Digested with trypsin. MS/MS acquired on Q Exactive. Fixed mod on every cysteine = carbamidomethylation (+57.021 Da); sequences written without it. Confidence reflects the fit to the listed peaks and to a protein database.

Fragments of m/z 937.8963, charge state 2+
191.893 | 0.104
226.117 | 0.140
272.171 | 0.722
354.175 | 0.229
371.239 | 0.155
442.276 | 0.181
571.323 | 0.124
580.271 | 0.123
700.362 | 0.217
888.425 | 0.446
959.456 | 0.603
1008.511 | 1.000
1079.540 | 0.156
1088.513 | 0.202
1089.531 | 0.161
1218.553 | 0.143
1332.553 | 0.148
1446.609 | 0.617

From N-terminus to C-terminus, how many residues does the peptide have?
Residues: 19.

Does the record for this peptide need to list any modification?
No, nothing to report.

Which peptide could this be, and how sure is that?
ANGGEGGDEEAGMEEAVPR
Probability: 99%

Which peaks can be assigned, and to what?
y2 at 272.171, y3 at 371.239, y4 at 442.276, y5 at 571.323, y6 at 700.362, y8 at 888.425, y9 at 959.456, y10 at 1088.513, y12 at 1332.553, y14 at 1446.609